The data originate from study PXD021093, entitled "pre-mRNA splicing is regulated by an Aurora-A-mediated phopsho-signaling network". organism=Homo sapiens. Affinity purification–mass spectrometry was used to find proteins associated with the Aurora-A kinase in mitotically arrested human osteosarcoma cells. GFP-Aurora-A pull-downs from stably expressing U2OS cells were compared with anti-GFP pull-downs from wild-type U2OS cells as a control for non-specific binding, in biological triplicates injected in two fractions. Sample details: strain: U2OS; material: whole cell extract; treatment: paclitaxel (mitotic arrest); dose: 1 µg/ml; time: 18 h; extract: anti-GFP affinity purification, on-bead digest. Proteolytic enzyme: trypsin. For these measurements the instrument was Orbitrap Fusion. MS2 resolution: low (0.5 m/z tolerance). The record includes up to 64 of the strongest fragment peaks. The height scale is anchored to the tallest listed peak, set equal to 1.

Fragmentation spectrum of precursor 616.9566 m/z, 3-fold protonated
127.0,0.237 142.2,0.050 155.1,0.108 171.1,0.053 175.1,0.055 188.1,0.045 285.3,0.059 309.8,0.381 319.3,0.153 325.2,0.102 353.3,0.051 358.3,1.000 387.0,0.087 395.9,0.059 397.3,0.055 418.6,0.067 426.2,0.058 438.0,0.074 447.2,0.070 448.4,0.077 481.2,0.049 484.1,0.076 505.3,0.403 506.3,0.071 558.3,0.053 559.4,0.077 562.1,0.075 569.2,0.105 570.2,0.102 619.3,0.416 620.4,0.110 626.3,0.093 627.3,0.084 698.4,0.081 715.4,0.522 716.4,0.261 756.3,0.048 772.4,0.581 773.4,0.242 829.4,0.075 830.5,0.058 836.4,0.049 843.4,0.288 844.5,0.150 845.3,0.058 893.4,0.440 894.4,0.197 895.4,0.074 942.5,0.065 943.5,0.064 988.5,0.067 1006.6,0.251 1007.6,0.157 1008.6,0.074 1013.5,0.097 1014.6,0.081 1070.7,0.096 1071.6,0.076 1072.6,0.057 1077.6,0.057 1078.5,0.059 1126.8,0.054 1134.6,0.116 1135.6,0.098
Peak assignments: y(1) (175.1), y(3) (319.3), y(4) (448.4), y(5) (505.3), y(6)^2 (309.8), y(7) (715.4), y(7)^2 (358.3), y(8) (772.4), y(8)^2 (387.0), y(9) (843.4), y(11) (1013.5), b(2) (155.1), b(4) (325.2), b(6) (569.2), b(7) (626.3), b(9) (836.4), b(10) (893.4), b(10)^2 (447.2), b(11) (1006.6), b(12) (1077.6), b(13) (1134.6), y(7)-NH3 (698.4), b(11)-H2O (988.5), y(5) isotope (506.3), y(7) isotope (716.4), y(8) isotope (773.4), y(9) isotope (844.5), b(10) isotope (894.4), b(11) isotope (1007.6), b(13) isotope (1135.6)
Possible identities: {"GPP[Oxidation]GPM[Oxidation]GPP[Oxidation]GLAGPP[Oxidation]GESGR": 0.30, "GPP[Oxidation]GP[Oxidation]MGPP[Oxidation]GLAGPP[Oxidation]GESGR": 0.20, "GP[Oxidation]P[Oxidation]GPMGPP[Oxidation]GLAGPP[Oxidation]GESGR": 0.05}
Precursor neutral mass: 1847.848 Da